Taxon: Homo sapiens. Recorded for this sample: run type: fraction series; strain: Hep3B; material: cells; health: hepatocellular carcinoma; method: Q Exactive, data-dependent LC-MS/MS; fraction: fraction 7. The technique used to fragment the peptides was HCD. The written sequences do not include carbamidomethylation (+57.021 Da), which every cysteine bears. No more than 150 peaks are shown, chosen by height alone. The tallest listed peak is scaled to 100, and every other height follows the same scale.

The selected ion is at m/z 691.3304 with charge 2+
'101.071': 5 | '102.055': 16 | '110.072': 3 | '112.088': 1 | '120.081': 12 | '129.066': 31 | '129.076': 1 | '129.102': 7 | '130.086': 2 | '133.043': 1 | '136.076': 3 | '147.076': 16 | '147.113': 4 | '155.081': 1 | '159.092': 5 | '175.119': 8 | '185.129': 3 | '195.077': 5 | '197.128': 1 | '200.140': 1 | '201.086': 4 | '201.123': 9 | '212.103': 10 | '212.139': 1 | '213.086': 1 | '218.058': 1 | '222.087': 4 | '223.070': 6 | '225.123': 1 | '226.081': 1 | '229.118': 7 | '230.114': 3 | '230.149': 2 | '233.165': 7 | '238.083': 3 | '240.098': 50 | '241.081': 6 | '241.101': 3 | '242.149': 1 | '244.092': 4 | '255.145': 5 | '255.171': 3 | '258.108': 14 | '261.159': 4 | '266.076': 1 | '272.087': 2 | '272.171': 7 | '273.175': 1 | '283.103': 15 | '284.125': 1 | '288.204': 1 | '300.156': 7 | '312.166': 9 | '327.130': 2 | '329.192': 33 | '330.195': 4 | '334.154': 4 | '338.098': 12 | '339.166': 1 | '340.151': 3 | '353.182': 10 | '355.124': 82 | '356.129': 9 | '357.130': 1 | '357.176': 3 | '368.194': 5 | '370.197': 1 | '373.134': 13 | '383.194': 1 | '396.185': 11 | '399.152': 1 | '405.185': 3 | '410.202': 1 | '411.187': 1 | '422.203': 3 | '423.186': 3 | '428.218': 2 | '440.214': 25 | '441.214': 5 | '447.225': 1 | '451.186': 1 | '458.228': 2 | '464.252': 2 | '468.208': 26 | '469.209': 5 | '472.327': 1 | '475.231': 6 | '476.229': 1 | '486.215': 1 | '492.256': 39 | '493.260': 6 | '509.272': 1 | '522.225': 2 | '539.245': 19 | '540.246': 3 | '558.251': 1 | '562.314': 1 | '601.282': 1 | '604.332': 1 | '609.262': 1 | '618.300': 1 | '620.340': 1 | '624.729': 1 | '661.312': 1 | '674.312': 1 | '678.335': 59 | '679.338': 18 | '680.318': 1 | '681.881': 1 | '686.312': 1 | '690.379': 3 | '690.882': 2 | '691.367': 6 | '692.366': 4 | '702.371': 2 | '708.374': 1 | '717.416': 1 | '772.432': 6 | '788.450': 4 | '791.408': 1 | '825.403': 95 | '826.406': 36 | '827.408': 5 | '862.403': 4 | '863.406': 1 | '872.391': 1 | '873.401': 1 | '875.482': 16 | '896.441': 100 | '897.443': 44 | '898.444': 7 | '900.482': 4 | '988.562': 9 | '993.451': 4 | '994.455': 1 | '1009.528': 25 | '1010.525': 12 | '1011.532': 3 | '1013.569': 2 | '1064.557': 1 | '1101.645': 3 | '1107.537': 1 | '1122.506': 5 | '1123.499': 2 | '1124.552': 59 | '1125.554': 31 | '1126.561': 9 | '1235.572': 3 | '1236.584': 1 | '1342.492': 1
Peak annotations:
175.119: y1
272.171: y2
329.192: y3
492.256: y4
678.335: y5
825.403: y6
896.441: y7
1009.528: y8
1124.552: y9
258.108: b2
373.134: b3
486.215: b4
255.145: y2-NH3
312.166: y3-NH3
475.231: y4-NH3
661.312: y5-NH3
440.214: y7-NH3(2+)
618.300: y10-NH3(2+)
240.098: b2-H2O
241.081: b2-NH3
355.124: b3-H2O
468.208: b4-H2O
539.245: b5-H2O
686.312: b6-H2O
872.391: b7-H2O
102.055: a1
230.114: a2
155.081: GP internal
185.129: LA internal
201.123: DL-CO internal
229.118: DL internal
244.092: QD internal
300.156: DLA internal
334.154: FW internal
357.176: QDL internal
447.225: DLAF internal
101.071: imm Q
112.088: imm R-NH3
120.081: imm F
136.076: imm Y
159.092: imm W
241.101: b2-H2O M+1
273.175: y2 M+1
330.195: y3 M+1
356.129: b3-H2O M+1
357.130: b3-H2O M+2
469.209: b4-H2O M+1
493.260: y4 M+1
540.246: b5-H2O M+1
679.338: y5 M+1
826.406: y6 M+1
827.408: y6 M+2
873.401: b7-H2O M+1
897.443: y7 M+1
898.444: y7 M+2
1010.525: y8 M+1
1011.532: y8 M+2
1125.554: y9 M+1
1126.561: y9 M+2
Assignment: EQDLAFWYGPR (99%)
Modifications: none
Elemental formula: C65H88N16O18
Precursor error: -0.0 ppm
Matched intensity: 76%
Organism: Homo sapiens
Neutral mass: 1380.646 Da
Order not fixed by the main ion series: E1-Q2